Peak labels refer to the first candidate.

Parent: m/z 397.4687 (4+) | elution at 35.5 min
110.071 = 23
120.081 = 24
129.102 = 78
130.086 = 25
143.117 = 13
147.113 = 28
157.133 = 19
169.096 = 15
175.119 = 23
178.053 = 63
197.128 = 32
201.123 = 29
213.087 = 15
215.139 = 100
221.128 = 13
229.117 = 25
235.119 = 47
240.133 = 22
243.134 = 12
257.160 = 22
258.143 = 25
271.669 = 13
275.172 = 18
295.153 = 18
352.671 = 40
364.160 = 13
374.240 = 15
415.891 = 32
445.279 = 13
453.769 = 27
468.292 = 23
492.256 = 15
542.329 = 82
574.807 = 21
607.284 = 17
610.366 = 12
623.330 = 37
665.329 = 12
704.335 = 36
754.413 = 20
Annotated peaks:
- 147.113: y1
- 275.172: y2
- 374.240: y3
- 445.279: y4
- 542.329: y5
- 271.669: y5^2+
- 754.413: y7
- 574.807: y10^2+
- 623.330: y11^2+
- 415.891: y11^3+
- 229.117: b2
- 129.102: y1-H2O
- 130.086: y1-NH3
- 257.160: y2-H2O
- 258.143: y2-NH3
- 201.123: a2
- 364.160: int(PHE)
- 492.256: int(PHEK)
- 704.335: int(PHEKPD)
- 110.071: imm(H)
Ranking:
1. VEIPHEKPDPAVQK, 0.99
Modified residues: none | Calculated mass: 1585.8464 Da | Mass error: -0.4 ppm | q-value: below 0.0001 | Organism: Amycolatopsis mediterranei | Order taken from the database: V1-E2, H5-K7, P8-D9

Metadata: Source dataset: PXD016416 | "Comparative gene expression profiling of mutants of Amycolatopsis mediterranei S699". Sample species: Amycolatopsis mediterranei S699. The sample: material: cells. The protease used was trypsin. Spectrometer: Q Exactive.